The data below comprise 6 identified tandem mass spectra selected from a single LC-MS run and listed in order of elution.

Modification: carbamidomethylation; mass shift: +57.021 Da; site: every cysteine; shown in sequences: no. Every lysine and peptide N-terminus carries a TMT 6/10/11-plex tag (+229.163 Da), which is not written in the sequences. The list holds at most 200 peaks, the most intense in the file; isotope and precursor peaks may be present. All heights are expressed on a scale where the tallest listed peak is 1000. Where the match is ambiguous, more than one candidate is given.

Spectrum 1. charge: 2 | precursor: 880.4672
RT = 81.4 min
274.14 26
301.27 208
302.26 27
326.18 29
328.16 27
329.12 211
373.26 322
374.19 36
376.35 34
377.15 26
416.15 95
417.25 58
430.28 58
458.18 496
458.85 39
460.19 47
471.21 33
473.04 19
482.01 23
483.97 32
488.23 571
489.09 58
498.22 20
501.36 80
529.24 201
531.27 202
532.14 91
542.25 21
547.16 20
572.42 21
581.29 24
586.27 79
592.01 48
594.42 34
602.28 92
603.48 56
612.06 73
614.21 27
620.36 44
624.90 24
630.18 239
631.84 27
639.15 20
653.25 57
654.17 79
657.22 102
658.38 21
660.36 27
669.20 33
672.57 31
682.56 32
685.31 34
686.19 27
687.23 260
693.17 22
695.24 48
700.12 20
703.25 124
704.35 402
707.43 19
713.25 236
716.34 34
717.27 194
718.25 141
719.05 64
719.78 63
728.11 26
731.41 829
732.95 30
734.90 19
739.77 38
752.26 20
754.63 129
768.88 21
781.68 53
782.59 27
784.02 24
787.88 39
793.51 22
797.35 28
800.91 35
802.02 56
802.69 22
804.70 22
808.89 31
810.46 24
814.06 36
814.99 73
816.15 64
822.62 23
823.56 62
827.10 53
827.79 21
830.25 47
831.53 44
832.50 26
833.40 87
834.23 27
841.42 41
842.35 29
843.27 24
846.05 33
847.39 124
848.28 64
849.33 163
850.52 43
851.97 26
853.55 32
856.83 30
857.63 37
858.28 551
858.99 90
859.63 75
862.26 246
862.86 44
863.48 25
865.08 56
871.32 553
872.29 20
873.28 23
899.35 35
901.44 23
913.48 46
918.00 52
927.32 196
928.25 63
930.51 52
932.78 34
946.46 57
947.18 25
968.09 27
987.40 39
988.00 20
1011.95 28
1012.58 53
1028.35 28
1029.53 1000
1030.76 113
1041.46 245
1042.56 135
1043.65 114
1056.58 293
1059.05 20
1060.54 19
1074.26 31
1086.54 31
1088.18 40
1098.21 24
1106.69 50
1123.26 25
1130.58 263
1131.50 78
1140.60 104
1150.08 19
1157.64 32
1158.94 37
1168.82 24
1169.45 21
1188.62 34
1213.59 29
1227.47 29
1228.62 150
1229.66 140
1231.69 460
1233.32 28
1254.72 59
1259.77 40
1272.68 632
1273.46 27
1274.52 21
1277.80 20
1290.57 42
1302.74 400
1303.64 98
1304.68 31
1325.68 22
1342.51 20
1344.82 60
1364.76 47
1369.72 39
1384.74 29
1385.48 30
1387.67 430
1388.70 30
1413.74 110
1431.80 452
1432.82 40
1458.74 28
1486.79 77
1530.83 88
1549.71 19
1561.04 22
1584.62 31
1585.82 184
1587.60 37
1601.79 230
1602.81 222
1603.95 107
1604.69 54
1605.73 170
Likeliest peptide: VEATTPVETDDVVR
Est. probability: 99%
Share of listed intensity explained: 51%
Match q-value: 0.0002
Observed mass: 1758.920 Da
Fragment assignments: y2 (274.14), y3 (373.26), y4 (488.23), y6 (704.35), y7 (833.40), y9 (1029.53), y10 (1130.58), y11 (1231.69), y12 (1302.74), y13 (1431.80), b1 (329.12), b2 (458.18), b3 (529.24), b5 (731.41), b8 (1056.58), b9 (1157.64), b10 (1272.68), b11 (1387.67), b12 (1486.79), b13 (1585.82), y4-NH3 (471.21), y5-NH3 (586.27), y6-NH3 (687.23), y11-H2O (1213.59), y13-H2O (1413.74), b5-H2O (713.25), b6-H2O (810.46), b10-H2O (1254.72), b11-H2O (1369.72), a1 (301.27), a2 (430.28), a3 (501.36), a4 (602.28), precursor-H2O++ (871.32), y3 isotope (374.19), y4 isotope (489.09), y7 isotope (834.23), y10 isotope (1131.50), y12 isotope (1303.64), b11 isotope (1388.70), y13 isotope (1432.82)

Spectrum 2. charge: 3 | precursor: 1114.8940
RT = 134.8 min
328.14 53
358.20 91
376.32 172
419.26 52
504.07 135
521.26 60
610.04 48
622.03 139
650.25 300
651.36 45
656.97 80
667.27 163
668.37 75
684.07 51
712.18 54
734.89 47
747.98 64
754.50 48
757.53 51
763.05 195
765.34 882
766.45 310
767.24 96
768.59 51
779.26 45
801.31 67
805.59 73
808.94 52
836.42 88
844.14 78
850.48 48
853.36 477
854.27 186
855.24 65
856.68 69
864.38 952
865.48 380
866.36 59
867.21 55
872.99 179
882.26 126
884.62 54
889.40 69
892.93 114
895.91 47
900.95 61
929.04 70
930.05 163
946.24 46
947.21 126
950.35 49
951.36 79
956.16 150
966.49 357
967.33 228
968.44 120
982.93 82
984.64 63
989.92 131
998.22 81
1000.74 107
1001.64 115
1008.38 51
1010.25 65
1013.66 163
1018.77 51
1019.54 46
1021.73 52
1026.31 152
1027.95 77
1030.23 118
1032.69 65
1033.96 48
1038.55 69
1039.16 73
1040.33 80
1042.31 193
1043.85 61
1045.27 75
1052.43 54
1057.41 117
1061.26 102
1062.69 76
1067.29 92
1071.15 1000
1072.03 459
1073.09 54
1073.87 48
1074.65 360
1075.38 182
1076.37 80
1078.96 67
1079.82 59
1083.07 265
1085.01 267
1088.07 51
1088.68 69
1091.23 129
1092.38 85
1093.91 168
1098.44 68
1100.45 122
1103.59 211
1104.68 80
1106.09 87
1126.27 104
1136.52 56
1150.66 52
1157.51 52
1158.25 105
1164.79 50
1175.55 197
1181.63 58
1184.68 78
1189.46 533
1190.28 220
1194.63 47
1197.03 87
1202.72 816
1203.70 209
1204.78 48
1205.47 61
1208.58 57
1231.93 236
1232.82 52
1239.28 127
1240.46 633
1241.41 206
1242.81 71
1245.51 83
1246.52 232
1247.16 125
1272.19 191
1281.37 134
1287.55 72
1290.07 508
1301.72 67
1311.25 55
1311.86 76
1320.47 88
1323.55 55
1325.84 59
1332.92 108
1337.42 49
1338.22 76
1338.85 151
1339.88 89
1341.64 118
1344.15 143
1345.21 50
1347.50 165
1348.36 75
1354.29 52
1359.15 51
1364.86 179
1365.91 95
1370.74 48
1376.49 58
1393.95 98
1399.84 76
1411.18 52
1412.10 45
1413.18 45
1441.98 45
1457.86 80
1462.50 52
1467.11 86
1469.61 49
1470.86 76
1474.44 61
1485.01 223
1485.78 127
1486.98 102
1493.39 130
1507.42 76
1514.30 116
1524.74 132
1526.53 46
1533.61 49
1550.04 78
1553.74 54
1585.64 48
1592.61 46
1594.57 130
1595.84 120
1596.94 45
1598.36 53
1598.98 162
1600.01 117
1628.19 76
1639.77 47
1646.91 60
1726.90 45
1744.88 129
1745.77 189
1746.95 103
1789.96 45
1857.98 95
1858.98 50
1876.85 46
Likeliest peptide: QYEDVPIQPWLGYCNFHLGEYQK
Est. probability: 99%
Share of listed intensity explained: 41%
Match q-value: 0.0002
Observed mass: 3341.660 Da
Fragment assignments: y1 (376.32), y3 (667.27), y5 (853.36), y6 (966.49), y7 (1103.59), y10 (1524.74), y10++ (763.05), y12 (1744.88), y12++ (872.99), y13 (1857.98), y15++ (1071.15), y18++ (1240.46), y19++ (1290.07), y22++ (1493.39), b1 (358.20), b2 (521.26), b3 (650.25), b4 (765.34), b5 (864.38), b7 (1074.65), b8 (1202.72), b14++ (989.92), b17++ (1189.46), b18++ (1245.51), b20++ (1338.85), y5-NH3 or a5 (836.42), b3 isotope (651.36), y3 isotope (668.37), b4 isotope (766.45), y5 isotope (854.27), b5 isotope (865.48), y6 isotope (967.33), y7 isotope (1104.68), b8 isotope (1203.70), y13 isotope (1858.98)

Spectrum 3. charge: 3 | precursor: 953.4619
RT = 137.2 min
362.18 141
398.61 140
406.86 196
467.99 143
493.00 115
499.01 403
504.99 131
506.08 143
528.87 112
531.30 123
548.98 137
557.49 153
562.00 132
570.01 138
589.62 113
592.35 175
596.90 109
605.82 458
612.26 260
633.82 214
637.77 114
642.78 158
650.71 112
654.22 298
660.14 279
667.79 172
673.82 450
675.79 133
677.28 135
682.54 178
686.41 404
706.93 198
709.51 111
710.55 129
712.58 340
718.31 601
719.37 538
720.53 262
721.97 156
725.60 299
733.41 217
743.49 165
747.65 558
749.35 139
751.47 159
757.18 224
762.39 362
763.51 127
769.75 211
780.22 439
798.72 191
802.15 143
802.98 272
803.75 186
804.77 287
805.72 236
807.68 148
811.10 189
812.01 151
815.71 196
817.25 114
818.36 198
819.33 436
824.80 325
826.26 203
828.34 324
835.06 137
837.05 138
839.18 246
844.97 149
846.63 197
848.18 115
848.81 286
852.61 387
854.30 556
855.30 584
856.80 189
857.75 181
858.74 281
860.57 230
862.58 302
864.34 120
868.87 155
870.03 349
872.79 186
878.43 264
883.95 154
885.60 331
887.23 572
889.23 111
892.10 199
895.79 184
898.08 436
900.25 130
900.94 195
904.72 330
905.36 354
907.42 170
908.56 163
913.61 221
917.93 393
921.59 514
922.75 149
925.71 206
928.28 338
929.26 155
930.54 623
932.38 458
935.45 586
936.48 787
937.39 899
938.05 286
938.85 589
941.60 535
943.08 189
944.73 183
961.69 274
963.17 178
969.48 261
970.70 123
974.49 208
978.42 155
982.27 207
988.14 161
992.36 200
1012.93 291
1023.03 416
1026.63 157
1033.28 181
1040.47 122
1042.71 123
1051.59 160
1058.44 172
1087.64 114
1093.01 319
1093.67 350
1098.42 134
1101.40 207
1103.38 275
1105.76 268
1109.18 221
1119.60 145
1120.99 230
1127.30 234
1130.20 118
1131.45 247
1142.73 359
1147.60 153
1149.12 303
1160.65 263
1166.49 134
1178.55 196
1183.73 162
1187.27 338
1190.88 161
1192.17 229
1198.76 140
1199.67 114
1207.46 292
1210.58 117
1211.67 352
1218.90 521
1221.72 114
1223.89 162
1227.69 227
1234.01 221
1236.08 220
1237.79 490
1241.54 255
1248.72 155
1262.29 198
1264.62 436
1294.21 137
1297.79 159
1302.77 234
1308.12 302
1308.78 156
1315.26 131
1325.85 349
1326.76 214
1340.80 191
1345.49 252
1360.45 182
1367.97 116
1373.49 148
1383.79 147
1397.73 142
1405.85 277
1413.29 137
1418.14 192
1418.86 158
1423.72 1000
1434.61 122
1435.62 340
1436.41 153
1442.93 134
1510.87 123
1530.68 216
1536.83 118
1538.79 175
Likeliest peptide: WDSTFAPDGTGAPDPDEIAEATPIR
Est. probability: 90%
Share of listed intensity explained: 16%
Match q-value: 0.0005
Observed mass: 2857.364 Da
Fragment assignments: y5 (557.49), y6 (686.41), y11 (1211.67), y13 (1423.72), y13++ (712.58), y17++ (855.30), y19++ (961.69), b2 (531.30), b6 (937.39), b12 (1435.62), b12++ (718.31), b14++ (824.80), b16++ (930.54), b18++ (1051.59), b21++ (1187.27), b22++ (1237.79), b16-H2O++ (921.59), b20-H2O++ (1142.73)

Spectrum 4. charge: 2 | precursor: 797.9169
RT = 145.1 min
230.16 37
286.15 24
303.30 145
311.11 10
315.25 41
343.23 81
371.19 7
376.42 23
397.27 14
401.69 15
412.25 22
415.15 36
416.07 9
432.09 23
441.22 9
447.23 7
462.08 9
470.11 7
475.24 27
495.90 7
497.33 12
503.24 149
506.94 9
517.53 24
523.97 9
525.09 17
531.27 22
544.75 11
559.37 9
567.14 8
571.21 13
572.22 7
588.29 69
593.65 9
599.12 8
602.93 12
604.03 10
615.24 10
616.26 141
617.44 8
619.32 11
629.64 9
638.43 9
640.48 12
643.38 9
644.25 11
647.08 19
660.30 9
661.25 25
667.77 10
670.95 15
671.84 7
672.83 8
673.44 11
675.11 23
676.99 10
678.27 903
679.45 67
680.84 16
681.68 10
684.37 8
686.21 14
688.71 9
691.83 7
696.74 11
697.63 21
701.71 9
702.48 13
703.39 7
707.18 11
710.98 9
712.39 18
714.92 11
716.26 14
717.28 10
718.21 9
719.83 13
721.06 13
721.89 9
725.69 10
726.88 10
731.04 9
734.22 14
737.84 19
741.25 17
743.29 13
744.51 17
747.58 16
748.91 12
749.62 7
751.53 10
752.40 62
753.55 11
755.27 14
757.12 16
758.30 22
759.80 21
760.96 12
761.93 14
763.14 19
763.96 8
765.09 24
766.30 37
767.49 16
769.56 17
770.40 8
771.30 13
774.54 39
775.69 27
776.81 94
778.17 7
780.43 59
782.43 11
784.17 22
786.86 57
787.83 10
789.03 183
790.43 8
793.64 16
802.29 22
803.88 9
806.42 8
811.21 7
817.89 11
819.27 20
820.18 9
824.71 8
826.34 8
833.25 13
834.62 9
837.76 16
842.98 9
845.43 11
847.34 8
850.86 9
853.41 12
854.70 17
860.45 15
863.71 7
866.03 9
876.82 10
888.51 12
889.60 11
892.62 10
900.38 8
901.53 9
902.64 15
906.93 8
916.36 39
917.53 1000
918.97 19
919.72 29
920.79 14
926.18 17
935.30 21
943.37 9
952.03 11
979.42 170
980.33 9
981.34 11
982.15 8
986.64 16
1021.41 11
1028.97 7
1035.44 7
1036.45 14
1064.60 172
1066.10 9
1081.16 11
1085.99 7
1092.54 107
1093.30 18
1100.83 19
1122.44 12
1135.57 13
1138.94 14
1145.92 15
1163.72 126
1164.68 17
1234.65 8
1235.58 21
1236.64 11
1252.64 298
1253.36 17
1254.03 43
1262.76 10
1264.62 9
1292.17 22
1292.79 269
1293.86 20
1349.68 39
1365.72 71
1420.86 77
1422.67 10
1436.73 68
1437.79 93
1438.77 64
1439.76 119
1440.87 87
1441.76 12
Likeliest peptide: LCLWDFVEGAR
Est. probability: 99%
Share of listed intensity explained: 60%
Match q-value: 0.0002
Observed mass: 1593.819 Da
Fragment assignments: y3 (303.30), y4 (432.09), y5 (531.27), y6 (678.27), y8 (979.42), y9 (1092.54), y10 (1252.64), b1 (343.23), b2 (503.24), b3 (616.26), b5 (917.53), b6 (1064.60), b7 (1163.72), b8 (1292.79), b9 (1349.68), b10 (1420.86), y3-NH3 (286.15), y4-NH3 (415.15), y10-NH3 (1235.58), a1 (315.25), a2 (475.24), a3 (588.29), a4 (774.54), precursor-H2O++ (789.03), y4-NH3 isotope (416.07), b3 isotope (617.44), y6 isotope (679.45), y8 isotope (980.33), b7 isotope (1164.68), y10-NH3 isotope (1236.64), b8 isotope (1293.86)

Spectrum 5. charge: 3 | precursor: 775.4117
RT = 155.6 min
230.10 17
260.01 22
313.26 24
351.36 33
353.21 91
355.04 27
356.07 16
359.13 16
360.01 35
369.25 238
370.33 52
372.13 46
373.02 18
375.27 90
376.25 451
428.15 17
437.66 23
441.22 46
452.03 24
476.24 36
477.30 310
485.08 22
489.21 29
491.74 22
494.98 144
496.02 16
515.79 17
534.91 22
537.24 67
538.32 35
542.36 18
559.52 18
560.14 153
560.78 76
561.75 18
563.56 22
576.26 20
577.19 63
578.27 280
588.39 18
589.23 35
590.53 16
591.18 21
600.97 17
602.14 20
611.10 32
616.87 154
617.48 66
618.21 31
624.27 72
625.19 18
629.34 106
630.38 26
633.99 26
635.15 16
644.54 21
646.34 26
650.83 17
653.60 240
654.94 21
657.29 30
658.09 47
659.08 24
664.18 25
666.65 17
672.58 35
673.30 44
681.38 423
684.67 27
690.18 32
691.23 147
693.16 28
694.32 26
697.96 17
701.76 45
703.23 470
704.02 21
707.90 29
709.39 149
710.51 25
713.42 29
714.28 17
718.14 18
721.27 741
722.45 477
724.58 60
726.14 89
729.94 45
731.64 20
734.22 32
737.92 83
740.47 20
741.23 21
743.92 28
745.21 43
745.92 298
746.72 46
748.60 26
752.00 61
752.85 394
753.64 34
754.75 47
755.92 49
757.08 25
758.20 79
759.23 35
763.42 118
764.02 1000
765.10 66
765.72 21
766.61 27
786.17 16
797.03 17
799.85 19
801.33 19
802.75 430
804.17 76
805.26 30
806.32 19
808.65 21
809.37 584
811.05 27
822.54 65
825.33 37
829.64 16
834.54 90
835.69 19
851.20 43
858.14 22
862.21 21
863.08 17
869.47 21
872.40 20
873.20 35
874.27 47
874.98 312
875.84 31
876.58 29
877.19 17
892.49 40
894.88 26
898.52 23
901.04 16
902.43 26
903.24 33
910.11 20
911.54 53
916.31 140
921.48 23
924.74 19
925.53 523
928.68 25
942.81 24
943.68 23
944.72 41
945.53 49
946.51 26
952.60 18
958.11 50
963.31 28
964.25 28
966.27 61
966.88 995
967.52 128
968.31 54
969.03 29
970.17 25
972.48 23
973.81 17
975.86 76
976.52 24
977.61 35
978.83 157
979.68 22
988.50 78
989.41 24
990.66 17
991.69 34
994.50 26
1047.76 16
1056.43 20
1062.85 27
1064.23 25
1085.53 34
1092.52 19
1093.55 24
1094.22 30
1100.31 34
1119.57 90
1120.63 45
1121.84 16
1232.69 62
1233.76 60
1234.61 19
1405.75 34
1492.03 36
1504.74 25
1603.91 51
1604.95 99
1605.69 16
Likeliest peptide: VVSNPFDMLEELPSPAPPR
Est. probability: 90%
Share of listed intensity explained: 24%
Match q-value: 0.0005
Observed mass: 2323.213 Da
Fragment assignments: y3 (369.25), y5 (537.24), y6 (624.27), y7 (721.27), y8 (834.54), b4 (629.34), b7 (988.50), b7++ (494.98), b8 (1119.57), b9 (1232.69), b9++ (616.87), b10++ (681.38), b11++ (745.92), b12 (1603.91), b12++ (802.75), b16++ (978.83), b5-NH3 (709.39), y13++ or b5 (726.14), y3 isotope (370.33), y6 isotope (625.19), b4 isotope (630.38), b5-NH3 isotope (710.51), y8 isotope (835.69), b7 isotope (989.41), b8 isotope (1120.63), b9 isotope (1233.76)

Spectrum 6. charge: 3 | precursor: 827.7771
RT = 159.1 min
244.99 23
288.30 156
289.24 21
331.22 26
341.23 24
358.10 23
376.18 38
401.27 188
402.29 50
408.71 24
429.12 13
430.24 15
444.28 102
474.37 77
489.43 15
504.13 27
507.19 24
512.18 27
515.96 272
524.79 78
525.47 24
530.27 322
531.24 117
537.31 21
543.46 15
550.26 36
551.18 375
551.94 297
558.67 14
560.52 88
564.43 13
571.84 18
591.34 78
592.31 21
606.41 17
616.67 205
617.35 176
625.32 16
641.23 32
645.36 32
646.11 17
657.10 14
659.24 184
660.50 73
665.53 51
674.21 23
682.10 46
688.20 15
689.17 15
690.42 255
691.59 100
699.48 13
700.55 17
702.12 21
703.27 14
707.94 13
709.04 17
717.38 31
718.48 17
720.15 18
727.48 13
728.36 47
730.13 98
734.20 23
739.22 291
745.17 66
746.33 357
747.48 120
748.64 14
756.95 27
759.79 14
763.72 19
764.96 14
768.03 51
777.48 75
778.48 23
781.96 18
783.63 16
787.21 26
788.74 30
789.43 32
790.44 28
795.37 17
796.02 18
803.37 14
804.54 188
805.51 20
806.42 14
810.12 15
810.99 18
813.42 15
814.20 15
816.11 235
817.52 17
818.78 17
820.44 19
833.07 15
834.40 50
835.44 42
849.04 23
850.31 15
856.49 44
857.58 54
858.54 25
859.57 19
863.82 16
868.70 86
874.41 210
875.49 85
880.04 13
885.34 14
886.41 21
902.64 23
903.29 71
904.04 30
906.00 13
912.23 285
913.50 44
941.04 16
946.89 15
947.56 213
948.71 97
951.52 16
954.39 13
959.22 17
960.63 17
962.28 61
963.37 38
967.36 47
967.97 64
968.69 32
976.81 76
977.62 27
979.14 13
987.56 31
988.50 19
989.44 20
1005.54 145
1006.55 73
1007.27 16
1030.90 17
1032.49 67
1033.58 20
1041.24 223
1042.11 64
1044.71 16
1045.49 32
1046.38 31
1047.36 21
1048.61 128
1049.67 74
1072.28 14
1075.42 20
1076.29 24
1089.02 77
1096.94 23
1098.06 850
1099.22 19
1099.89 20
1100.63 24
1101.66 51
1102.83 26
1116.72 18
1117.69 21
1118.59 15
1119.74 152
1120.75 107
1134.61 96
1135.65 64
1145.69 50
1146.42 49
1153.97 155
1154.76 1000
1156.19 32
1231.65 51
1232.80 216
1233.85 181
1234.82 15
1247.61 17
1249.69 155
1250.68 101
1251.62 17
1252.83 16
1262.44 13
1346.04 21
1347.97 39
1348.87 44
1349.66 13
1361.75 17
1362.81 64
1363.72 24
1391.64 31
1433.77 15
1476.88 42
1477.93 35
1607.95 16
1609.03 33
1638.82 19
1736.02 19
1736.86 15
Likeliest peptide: TLFVSGLTALDEMQSEEIIR
Est. probability: 99%
Share of listed intensity explained: 54%
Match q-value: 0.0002
Observed mass: 2480.309 Da
Fragment assignments: y2 (288.30), y3 (401.27), y4 (530.27), y5 (659.24), y6 (746.33), y7 (874.41), y8 (1005.54), y9 (1134.61), y10 (1249.69), y12++ (717.38), y13++ (768.03), y19++ (1076.29), b1 (331.22), b2 (444.28), b3 (591.34), b4 (690.42), b5 (777.48), b6 (834.40), b7 (947.56), b8 (1048.61), b9 (1119.74), b9++ (560.52), b10 (1232.80), b10++ (617.35), b12 (1476.88), b12++ (739.22), b13++ (804.54), b14++ (868.70), b15++ (912.23), b17++ (1041.24), b18++ (1098.06), b19++ (1153.97), y6-H2O (728.36), y7-H2O (856.49), b9-H2O (1101.66), b12-H2O++ (730.13), y3 isotope (402.29), y4 isotope (531.24), b3 isotope (592.31), b4 isotope (691.59), y6 isotope (747.48), b5 isotope (778.48), y7 isotope (875.49), b7 isotope (948.71), y8 isotope (1006.55), b8 isotope (1049.67), b9-H2O isotope (1102.83), b9 isotope (1120.75), y9 isotope (1135.65), b10 isotope (1233.85), y10 isotope (1250.68), b12 isotope (1477.93)

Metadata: Species of origin: Paratrimastix pyriformis. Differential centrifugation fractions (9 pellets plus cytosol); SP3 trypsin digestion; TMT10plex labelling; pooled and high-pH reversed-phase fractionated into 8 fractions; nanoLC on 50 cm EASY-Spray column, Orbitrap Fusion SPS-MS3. Conditions of this sample: material: cells; tmt channels: differential centrifugation subcellular fractions (LOPIT). Digestion enzyme: trypsin. The instrument in this experiment was Orbitrap Fusion; ions were fragmented by CID. Fragments were measured at unit resolution, so match them within 0.5 m/z.